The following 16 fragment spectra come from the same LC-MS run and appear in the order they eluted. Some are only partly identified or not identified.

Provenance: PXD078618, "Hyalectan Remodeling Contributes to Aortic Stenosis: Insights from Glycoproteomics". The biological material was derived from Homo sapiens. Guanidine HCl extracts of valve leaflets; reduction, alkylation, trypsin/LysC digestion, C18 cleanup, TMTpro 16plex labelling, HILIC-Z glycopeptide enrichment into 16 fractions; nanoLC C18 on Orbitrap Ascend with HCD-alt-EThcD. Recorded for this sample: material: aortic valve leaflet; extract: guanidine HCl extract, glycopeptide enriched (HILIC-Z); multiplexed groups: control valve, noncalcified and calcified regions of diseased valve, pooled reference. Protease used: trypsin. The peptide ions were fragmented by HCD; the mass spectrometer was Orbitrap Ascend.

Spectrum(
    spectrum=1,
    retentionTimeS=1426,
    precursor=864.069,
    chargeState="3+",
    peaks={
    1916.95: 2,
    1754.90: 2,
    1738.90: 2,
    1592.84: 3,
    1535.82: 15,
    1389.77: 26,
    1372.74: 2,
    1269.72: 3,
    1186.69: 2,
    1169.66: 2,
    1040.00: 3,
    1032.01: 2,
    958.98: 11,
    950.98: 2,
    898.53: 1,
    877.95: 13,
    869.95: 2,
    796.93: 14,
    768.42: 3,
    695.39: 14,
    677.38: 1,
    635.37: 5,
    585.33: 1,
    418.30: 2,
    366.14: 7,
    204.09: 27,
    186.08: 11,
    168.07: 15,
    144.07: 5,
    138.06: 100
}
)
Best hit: (+304.21)-ITLHEN(+1403.51)R (90%)
Cleavages seen: 2 of 6
Labelled peaks:
- 138.06: HexNAc fragment
- 144.07: HexNAc fragment
- 168.07: HexNAc-2H2O
- 186.08: HexNAc-H2O
- 204.09: HexNAc
- 366.14: HexHexNAc
- 418.30: b1
- 695.39: Y1++
- 768.42: Y1+Fuc++
- 796.93: Y2++
- 869.95: Y2+Fuc++
- 877.95: Y3++
- 898.53: b5
- 958.98: Y4++
- 1040.00: Y5++
- 1186.69: Y0
- 1389.77: Y1
- 1535.82: Y1+Fuc
- 1592.84: Y2
- 1738.90: Y2+Fuc
- 1754.90: Y3
- 1916.95: Y4

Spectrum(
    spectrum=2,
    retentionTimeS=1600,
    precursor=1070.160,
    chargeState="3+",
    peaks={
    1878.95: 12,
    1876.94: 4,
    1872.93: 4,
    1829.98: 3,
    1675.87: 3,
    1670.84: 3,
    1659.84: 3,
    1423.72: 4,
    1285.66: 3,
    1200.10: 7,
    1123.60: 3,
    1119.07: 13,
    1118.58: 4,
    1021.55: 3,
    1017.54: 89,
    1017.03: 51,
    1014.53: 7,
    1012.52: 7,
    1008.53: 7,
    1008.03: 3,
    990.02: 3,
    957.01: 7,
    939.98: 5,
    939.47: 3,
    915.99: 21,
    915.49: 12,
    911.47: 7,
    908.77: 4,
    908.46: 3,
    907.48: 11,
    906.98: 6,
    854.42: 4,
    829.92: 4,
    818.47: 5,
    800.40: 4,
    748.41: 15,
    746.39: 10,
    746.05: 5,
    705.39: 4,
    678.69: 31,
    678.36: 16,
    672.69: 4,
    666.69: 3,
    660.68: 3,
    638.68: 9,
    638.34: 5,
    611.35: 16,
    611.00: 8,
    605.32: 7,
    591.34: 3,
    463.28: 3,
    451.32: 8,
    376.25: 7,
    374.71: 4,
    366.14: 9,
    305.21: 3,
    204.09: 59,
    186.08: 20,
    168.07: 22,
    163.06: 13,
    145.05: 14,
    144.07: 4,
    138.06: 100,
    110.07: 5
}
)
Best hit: (+304.21)-ASQN(+1378.48)ITYHC(+57.02)K(+304.21) (90%)
Cleavages seen: 9 of 9
Labelled peaks:
- 110.07: imm H
- 138.06: HexNAc fragment
- 144.07: HexNAc fragment
- 168.07: HexNAc-2H2O
- 186.08: HexNAc-H2O
- 204.09: HexNAc
- 305.21: cleaved tag
- 366.14: HexHexNAc
- 374.71: y3++
- 376.25: b1
- 451.32: y1
- 463.28: b2
- 591.34: b3
- 611.35: y2
- 678.36: Y1+++
- 678.69: Y1+++ isotope
- 705.39: b4
- 746.05: Y2+++
- 746.39: Y2+++ isotope
- 748.41: y3
- 818.47: b5
- 911.47: y4
- 915.49: Y0++
- 915.99: Y0++ isotope
- 1012.52: y5
- 1017.03: Y1++
- 1017.54: Y1++ isotope
- 1118.58: Y2++
- 1829.98: Y0

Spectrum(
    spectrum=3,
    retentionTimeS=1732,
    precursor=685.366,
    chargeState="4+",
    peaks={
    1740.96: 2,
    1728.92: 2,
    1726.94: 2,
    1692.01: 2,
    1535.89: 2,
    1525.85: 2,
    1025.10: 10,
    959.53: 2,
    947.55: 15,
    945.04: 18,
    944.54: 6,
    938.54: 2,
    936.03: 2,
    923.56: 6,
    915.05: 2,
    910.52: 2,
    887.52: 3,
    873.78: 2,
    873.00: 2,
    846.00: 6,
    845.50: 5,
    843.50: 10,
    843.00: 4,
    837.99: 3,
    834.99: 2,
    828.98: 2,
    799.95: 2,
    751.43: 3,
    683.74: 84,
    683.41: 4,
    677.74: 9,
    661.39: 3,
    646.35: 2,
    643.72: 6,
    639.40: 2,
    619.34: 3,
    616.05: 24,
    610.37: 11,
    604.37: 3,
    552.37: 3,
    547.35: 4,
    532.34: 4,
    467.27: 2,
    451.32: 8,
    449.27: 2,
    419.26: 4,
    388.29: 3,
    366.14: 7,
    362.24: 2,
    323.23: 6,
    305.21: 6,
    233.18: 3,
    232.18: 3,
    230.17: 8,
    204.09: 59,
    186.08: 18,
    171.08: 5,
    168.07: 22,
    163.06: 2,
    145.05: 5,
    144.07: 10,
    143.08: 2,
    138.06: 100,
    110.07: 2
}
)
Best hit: (+304.21)-NLEK(+304.21)N(+892.32)STK(+304.21) (90%)
Cleavages seen: 7 of 7
Labelled peaks:
- 138.06: HexNAc fragment
- 144.07: HexNAc fragment
- 168.07: HexNAc-2H2O
- 186.08: HexNAc-H2O
- 204.09: HexNAc
- 305.21: cleaved tag
- 366.14: HexHexNAc
- 419.26: b1
- 451.32: y1
- 532.34: b2
- 547.35: b4++
- 552.37: y2
- 604.37: b5++
- 616.05: Y0+++
- 639.40: y3
- 661.39: b3
- 683.74: Y1+++
- 751.43: Y2+++
- 923.56: Y0++
- 1025.10: Y1++

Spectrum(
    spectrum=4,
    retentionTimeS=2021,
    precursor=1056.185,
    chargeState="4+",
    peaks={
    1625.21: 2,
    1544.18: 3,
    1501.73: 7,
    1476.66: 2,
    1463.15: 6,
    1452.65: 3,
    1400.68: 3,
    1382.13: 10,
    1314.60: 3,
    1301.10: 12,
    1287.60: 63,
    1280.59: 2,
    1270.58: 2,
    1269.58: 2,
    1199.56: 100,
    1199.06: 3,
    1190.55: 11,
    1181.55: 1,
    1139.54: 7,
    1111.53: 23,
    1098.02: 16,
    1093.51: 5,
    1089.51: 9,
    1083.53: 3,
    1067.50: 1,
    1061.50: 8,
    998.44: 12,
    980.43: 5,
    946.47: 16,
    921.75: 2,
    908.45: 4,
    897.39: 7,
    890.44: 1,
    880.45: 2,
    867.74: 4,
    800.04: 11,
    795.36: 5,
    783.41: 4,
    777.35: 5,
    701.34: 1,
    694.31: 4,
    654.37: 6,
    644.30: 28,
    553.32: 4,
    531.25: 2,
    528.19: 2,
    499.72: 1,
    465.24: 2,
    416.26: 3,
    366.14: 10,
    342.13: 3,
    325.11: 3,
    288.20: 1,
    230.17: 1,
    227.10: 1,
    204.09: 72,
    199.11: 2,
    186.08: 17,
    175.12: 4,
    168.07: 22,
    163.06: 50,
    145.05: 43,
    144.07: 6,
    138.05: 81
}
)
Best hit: (+304.21)-C(+57.02)N(+2026.69)DTIPEDYETHQLR (90%)
Cleavages seen: 13 of 14
Labelled peaks:
- 138.05: HexNAc fragment
- 144.07: HexNAc fragment
- 168.07: HexNAc-2H2O
- 175.12: y1
- 186.08: HexNAc-H2O
- 199.11: internal PE-CO
- 204.09: HexNAc
- 227.10: internal PE
- 288.20: y2
- 342.13: internal PED
- 366.14: HexHexNAc
- 416.26: y3
- 465.24: b1
- 528.19: Hex2HexNAc
- 531.25: y8++
- 553.32: y4
- 644.30: y10++
- 654.37: y5
- 694.31: b3
- 777.35: b4-H2O
- 783.41: y6
- 795.36: b4
- 800.04: Y1+++
- 867.74: Y2+++
- 880.45: a5
- 890.44: b5-H2O
- 908.45: b5
- 921.75: Y3+++
- 946.47: y7
- 1061.50: y8
- 1098.02: Y0++
- 1190.55: y9
- 1199.56: Y1++
- 1269.58: y10-H2O
- 1270.58: y10-NH3
- 1287.60: y10
- 1301.10: Y2++
- 1382.13: Y3++
- 1400.68: y11
- 1463.15: Y4++
- 1501.73: y12
- 1544.18: Y5++

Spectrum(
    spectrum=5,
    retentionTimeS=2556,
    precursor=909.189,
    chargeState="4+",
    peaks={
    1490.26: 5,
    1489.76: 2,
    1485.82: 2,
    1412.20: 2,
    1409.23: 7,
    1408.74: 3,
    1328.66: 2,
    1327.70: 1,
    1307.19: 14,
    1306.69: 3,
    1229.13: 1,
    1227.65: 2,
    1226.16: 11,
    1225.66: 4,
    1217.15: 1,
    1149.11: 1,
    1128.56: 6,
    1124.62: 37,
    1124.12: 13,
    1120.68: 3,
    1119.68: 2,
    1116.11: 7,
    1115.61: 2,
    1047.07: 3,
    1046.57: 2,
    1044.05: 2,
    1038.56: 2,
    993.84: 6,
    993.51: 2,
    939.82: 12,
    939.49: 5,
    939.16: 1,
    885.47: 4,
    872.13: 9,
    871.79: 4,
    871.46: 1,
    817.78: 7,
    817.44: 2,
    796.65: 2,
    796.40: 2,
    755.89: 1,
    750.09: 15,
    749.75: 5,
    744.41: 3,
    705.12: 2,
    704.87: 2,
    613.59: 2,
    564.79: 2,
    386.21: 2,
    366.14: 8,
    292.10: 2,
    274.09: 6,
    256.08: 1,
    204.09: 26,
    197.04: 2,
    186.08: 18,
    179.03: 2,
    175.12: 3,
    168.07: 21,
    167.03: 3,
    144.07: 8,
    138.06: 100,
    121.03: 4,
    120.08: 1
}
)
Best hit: no reliable match

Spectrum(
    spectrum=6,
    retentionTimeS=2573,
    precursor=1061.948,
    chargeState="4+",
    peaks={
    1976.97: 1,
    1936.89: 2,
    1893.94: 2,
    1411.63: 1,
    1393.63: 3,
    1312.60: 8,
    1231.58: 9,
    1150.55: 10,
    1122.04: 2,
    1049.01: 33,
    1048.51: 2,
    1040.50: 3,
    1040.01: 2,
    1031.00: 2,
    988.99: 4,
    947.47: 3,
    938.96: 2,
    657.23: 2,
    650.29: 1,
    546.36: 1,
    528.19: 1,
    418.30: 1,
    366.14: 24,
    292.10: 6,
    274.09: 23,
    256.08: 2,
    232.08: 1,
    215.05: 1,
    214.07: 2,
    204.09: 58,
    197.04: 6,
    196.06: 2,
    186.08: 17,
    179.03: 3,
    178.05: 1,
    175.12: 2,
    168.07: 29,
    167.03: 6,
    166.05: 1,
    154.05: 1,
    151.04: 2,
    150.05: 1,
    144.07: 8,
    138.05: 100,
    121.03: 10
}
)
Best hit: (+304.21)-LQNNENN(+2350.83)ISC(+57.02)VER (90%)
Cleavages seen: 4 of 12
Labelled peaks:
- 138.05: HexNAc fragment
- 144.07: HexNAc fragment
- 168.07: HexNAc-2H2O
- 175.12: y1
- 186.08: HexNAc-H2O
- 204.09: HexNAc
- 274.09: NeuAc-H2O
- 292.10: NeuAc
- 366.14: HexHexNAc
- 418.30: b1
- 528.19: Hex2HexNAc
- 546.36: b2
- 650.29: y5
- 657.23: HexHexNAcNeuAc
- 947.47: Y0++
- 1049.01: Y1++
- 1122.04: Y1+Fuc++
- 1150.55: Y2++
- 1231.58: Y3++
- 1312.60: Y4++
- 1393.63: Y5++
- 1893.94: Y0

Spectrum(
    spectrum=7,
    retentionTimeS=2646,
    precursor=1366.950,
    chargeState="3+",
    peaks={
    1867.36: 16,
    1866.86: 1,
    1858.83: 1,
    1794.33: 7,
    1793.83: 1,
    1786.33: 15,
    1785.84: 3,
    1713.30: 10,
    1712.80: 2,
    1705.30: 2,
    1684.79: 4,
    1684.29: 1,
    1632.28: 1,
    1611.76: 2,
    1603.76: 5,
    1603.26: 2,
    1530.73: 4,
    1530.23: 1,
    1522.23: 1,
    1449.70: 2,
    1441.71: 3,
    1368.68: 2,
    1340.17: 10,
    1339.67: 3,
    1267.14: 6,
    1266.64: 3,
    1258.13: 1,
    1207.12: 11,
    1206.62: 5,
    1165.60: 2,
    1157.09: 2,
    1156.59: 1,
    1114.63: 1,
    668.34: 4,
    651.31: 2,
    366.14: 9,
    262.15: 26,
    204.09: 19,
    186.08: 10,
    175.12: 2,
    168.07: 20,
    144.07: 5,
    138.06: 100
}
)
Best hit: (+304.21)-TLYRFEN(+1768.64)QTGFPPPDSR via the M+1 peak (90%)
Cleavages seen: 4 of 16
Labelled peaks:
- 138.06: HexNAc fragment
- 144.07: HexNAc fragment
- 168.07: HexNAc-2H2O
- 175.12: y1
- 186.08: HexNAc-H2O
- 204.09: HexNAc
- 262.15: y2
- 366.14: HexHexNAc
- 651.31: y6-NH3
- 668.34: y6
- 1114.63: b6
- 1266.64: Y1++
- 1267.14: Y1++ isotope
- 1339.67: Y1+Fuc++
- 1340.17: Y1+Fuc++ isotope
- 1530.23: Y4++
- 1530.73: Y4++ isotope
- 1793.83: y15-NH3

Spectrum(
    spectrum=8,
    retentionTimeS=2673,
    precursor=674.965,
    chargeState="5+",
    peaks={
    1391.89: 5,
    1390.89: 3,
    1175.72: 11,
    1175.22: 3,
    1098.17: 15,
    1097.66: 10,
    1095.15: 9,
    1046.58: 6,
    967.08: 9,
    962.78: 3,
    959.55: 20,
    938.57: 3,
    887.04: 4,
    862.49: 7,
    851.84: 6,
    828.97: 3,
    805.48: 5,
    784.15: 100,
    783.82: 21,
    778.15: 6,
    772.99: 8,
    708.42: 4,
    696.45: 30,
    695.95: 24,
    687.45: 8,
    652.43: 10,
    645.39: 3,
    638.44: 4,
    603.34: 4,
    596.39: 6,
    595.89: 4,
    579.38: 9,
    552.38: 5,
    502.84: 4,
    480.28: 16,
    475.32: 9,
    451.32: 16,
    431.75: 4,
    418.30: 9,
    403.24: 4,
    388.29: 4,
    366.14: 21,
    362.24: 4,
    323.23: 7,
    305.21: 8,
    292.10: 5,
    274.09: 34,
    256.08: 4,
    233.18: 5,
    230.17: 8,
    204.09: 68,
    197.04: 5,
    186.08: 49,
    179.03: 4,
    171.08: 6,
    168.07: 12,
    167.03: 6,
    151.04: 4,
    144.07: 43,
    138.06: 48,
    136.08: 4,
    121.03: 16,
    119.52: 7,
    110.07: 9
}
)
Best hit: (+304.21)-IGPK(+304.21)VSLSPGPEQK(+304.21) and O-linked sugar of composition HexNAc2Hex2NeuAc1 (+1021.360 Da), position not fixed by the fragments (90%)
Labelled peaks:
- 138.06: HexNAc fragment
- 144.07: HexNAc fragment
- 168.07: HexNAc-2H2O
- 186.08: HexNAc-H2O
- 204.09: HexNAc
- 274.09: NeuAc-H2O
- 292.10: NeuAc
- 305.21: cleaved tag
- 366.14: HexHexNAc
- 403.24: y4++
- 418.30: b1
- 431.75: y5++
- 451.32: y1
- 475.32: b2
- 480.28: y6++
- 502.84: b4++
- 552.38: b5++
- 579.38: y2
- 595.89: b6++
- 652.43: b7++
- 695.95: b8++
- 696.45: b8++ isotope
- 708.42: y3
- 772.99: b10++
- 783.82: Y0+++
- 805.48: y4
- 862.49: y5
- 959.55: y6
- 1046.58: y7
- 1175.22: Y0++
- 1390.89: b8
- 1391.89: b8 isotope

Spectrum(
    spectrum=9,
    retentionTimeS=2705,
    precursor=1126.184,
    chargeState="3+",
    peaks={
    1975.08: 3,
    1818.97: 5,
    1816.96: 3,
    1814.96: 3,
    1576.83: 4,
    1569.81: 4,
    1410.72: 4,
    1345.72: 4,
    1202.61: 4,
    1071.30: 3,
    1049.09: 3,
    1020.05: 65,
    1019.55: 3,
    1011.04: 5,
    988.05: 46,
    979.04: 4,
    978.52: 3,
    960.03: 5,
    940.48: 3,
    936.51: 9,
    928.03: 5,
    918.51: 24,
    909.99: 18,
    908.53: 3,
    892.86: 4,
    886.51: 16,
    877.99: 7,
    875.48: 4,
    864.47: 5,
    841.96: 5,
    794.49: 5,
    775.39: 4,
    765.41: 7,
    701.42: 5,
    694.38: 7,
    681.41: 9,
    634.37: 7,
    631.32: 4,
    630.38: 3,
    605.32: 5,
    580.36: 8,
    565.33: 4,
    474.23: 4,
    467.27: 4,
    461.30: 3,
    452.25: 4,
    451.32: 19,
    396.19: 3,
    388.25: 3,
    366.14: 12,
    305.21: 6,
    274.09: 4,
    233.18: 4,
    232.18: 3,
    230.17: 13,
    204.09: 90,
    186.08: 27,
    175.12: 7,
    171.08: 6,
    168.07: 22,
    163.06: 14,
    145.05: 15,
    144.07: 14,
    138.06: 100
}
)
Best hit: (+304.21)-M(+15.99)LEAYN(+1540.53)LTEK(+304.21) (90%)
Cleavages seen: 9 of 9
Labelled peaks:
- 138.06: HexNAc fragment
- 144.07: HexNAc fragment
- 168.07: HexNAc-2H2O
- 186.08: HexNAc-H2O
- 204.09: HexNAc
- 305.21: cleaved tag
- 366.14: HexHexNAc
- 451.32: y1
- 452.25: b1
- 565.33: b2
- 580.36: y2
- 630.38: b3-CH4SO
- 681.41: y3
- 694.38: b3
- 701.42: b4-CH4SO
- 765.41: b4
- 794.49: y4
- 864.47: b5-CH4SO
- 908.53: y5
- 918.51: Y0++
- 978.52: b6-CH4SO
- 1020.05: Y1++
- 1202.61: Y3++

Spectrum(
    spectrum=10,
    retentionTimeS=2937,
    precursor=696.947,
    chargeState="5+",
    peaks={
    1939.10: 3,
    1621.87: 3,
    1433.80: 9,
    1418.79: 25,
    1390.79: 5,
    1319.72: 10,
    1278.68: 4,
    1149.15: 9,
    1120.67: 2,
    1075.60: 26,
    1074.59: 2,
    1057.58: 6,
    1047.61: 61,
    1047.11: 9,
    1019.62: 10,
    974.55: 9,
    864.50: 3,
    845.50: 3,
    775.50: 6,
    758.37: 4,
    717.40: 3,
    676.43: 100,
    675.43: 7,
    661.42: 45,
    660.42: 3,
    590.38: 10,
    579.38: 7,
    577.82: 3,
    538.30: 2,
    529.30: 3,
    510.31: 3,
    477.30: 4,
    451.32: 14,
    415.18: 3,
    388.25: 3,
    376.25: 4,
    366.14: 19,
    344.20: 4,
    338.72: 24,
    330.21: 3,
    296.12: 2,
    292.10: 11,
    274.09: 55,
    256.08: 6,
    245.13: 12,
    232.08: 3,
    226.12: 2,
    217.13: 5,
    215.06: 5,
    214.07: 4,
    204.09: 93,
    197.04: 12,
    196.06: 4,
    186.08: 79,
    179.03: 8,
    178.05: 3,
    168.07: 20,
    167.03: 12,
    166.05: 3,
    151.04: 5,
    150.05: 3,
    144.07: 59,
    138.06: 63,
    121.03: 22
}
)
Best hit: (+304.21)-ATLAPSETPFVPQK(+304.21) and O-linked sugar of composition HexNAc3Hex3NeuAc1 (+1386.492 Da), position not fixed by the fragments (90%)
Labelled peaks:
- 138.06: HexNAc fragment
- 144.07: HexNAc fragment
- 168.07: HexNAc-2H2O
- 186.08: HexNAc-H2O
- 204.09: HexNAc
- 217.13: internal PF-CO
- 226.12: internal PQ
- 245.13: internal PF
- 274.09: NeuAc-H2O
- 292.10: NeuAc
- 330.21: y3-NH3++
- 338.72: y3++
- 344.20: internal PFV
- 366.14: HexHexNAc
- 376.25: b1
- 388.25: y4++
- 415.18: internal PSET
- 451.32: y1
- 477.30: b2
- 510.31: y6++
- 579.38: y2
- 590.38: b3
- 661.42: b4
- 676.43: y3
- 717.40: y10++
- 775.50: y4
- 845.50: b6
- 974.55: b7
- 1019.62: y6
- 1047.61: Y0++
- 1057.58: b8-H2O
- 1075.60: b8
- 1120.67: y7
- 1149.15: Y1++
- 1319.72: b10
- 1390.79: a11
- 1418.79: b11
- 1433.80: y10

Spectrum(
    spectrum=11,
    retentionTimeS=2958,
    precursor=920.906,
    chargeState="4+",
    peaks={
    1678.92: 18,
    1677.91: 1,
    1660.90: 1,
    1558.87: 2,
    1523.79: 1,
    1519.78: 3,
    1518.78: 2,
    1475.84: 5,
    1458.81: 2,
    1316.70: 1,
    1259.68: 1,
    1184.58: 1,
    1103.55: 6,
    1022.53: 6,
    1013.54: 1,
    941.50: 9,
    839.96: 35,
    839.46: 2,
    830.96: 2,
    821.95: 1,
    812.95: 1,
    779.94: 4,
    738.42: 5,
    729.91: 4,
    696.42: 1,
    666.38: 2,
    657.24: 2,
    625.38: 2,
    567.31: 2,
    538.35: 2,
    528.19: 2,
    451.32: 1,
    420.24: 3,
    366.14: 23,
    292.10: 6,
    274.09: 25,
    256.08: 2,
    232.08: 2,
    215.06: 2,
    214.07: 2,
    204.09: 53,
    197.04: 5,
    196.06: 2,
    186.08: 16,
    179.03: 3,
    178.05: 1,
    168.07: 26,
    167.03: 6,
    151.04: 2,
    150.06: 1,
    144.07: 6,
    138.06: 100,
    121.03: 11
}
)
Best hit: (+304.21)-DFVN(+2204.77)ASSK(+304.21) (90%)
Cleavages seen: 7 of 7
Labelled peaks:
- 138.06: HexNAc fragment
- 144.07: HexNAc fragment
- 168.07: HexNAc-2H2O
- 186.08: HexNAc-H2O
- 204.09: HexNAc
- 274.09: NeuAc-H2O
- 292.10: NeuAc
- 366.14: HexHexNAc
- 420.24: b1
- 451.32: y1
- 528.19: Hex2HexNAc
- 538.35: y2
- 567.31: b2
- 625.38: y3
- 657.24: HexHexNAcNeuAc
- 666.38: b3
- 696.42: y4
- 738.42: Y0++
- 839.96: Y1++
- 941.50: Y2++
- 1022.53: Y3++
- 1103.55: Y4++
- 1184.58: Y5++
- 1475.84: Y0
- 1678.92: Y1

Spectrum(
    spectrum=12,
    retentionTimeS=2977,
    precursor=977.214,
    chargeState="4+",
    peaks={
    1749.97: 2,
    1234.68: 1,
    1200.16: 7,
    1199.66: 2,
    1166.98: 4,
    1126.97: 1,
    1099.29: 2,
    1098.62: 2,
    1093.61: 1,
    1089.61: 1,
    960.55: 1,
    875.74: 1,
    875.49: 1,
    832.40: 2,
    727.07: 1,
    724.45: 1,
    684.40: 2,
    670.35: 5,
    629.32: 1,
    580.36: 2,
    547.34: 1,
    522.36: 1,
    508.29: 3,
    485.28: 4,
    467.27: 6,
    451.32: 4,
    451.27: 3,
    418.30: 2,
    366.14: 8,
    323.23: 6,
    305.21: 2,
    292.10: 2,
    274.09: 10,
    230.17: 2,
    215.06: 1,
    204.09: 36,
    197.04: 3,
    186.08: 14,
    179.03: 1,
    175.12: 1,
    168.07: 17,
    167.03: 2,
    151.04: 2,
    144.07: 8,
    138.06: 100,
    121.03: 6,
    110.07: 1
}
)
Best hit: no confident match

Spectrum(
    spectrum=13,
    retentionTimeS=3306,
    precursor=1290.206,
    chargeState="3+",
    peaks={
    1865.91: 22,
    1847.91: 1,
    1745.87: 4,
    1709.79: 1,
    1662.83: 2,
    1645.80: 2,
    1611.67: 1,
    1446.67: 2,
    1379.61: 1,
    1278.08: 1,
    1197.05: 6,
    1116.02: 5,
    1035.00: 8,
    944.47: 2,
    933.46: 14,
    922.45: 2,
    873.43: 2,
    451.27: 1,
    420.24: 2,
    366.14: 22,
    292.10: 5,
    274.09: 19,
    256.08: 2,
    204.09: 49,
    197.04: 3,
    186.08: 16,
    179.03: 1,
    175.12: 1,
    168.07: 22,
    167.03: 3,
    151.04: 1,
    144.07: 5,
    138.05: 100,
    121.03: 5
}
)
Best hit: (+304.21)-DFYVDEN(+2204.77)TTVR via the M+1 peak (90%)
Cleavages seen: 4 of 10
Labelled peaks:
- 138.05: HexNAc fragment
- 144.07: HexNAc fragment
- 168.07: HexNAc-2H2O
- 175.12: y1
- 186.08: HexNAc-H2O
- 204.09: HexNAc
- 274.09: NeuAc-H2O
- 292.10: NeuAc
- 366.14: HexHexNAc
- 420.24: b1
- 933.46: y8
- 944.47: b5
- 1035.00: Y2++
- 1116.02: Y3++
- 1197.05: Y4++
- 1278.08: Y5++
- 1662.83: Y0
- 1865.91: Y1

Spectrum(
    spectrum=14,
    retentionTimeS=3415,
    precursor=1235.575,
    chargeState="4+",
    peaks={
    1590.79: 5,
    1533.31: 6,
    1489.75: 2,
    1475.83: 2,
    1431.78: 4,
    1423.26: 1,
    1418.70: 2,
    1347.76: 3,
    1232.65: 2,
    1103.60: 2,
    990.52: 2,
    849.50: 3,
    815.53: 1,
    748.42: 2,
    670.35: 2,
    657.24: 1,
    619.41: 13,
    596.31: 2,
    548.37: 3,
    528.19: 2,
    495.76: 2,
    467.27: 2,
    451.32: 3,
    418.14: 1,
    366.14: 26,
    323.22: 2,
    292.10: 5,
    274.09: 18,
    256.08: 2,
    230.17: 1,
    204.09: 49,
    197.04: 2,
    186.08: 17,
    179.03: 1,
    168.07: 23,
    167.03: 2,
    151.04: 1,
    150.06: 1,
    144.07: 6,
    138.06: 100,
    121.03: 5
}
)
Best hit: (+304.21)-ADGTVNQIEGEATPVN(+2075.73)LTEPAK(+304.21) via the M+1 peak (90%)
Cleavages seen: 10 of 21
Labelled peaks:
- 138.06: HexNAc fragment
- 144.07: HexNAc fragment
- 168.07: HexNAc-2H2O
- 186.08: HexNAc-H2O
- 204.09: HexNAc
- 274.09: NeuAc-H2O
- 292.10: NeuAc
- 366.14: HexHexNAc
- 451.32: y1
- 528.19: Hex2HexNAc
- 619.41: y3
- 657.24: HexHexNAcNeuAc
- 748.42: b5
- 849.50: y5
- 990.52: b7
- 1103.60: b8
- 1232.65: b9
- 1418.70: b11
- 1431.78: Y0++
- 1489.75: b12
- 1533.31: Y1++
- 1590.79: b13

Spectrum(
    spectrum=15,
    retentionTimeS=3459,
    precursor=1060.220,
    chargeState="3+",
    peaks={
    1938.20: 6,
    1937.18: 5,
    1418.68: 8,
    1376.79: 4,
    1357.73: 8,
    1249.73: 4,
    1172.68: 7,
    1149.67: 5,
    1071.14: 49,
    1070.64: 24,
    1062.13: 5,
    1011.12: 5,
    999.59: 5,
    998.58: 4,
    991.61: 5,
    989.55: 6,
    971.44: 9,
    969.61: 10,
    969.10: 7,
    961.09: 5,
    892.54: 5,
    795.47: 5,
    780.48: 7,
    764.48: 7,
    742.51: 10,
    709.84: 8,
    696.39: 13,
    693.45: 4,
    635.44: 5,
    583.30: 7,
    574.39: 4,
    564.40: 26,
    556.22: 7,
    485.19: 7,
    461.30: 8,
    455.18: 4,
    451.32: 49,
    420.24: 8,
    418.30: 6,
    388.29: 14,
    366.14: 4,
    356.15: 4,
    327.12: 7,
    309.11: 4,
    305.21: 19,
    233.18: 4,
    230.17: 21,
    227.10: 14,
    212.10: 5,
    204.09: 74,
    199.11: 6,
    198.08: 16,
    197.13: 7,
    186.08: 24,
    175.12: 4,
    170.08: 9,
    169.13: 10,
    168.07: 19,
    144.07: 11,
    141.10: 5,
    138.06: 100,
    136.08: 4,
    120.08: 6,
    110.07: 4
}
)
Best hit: (+304.21)-ISNLTIVQAEIK(+304.21), glycosylated (about 1241 Da of glycan, composition uncertain) (90%)
Labelled peaks:
- 138.06: HexNAc fragment
- 144.07: HexNAc fragment
- 168.07: HexNAc-2H2O
- 186.08: HexNAc-H2O
- 204.09: HexNAc
- 305.21: cleaved tag
- 366.14: HexHexNAc
- 418.30: b1
- 451.32: y1
- 564.40: y2
- 693.45: y3
- 764.48: y4
- 892.54: y5
- 969.10: Y0++
- 969.61: Y0++ isotope
- 991.61: y6
- 1070.64: Y1++
- 1071.14: Y1++ isotope
- 1937.18: Y0

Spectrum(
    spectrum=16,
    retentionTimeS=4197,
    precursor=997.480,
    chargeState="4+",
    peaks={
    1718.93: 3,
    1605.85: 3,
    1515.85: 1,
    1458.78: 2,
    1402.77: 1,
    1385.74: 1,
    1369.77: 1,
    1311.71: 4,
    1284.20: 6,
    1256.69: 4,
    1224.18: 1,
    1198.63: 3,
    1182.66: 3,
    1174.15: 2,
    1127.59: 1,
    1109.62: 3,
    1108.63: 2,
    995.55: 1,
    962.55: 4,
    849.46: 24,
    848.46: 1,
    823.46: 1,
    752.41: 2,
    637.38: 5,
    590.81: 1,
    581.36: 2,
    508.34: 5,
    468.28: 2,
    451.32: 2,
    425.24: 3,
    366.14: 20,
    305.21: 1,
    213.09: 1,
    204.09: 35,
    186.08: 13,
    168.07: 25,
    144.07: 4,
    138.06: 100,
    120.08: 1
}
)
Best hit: (+304.21)-YLGN(+1622.58)ATAIFFLPDEGK(+304.21) (90%)
Cleavages seen: 11 of 15
Labelled peaks:
- 120.08: imm F
- 138.06: HexNAc fragment
- 144.07: HexNAc fragment
- 168.07: HexNAc-2H2O
- 186.08: HexNAc-H2O
- 204.09: HexNAc
- 213.09: internal PD
- 305.21: cleaved tag
- 366.14: HexHexNAc
- 425.24: y5++
- 451.32: y1
- 468.28: b1
- 508.34: y2
- 581.36: b2
- 637.38: y3
- 823.46: b5
- 849.46: y5
- 962.55: y6
- 995.55: b7
- 1108.63: b8
- 1109.62: y7
- 1182.66: Y0++
- 1256.69: y8
- 1284.20: Y1++
- 1369.77: y9
- 1385.74: b10-NH3
- 1402.77: b10
- 1515.85: b11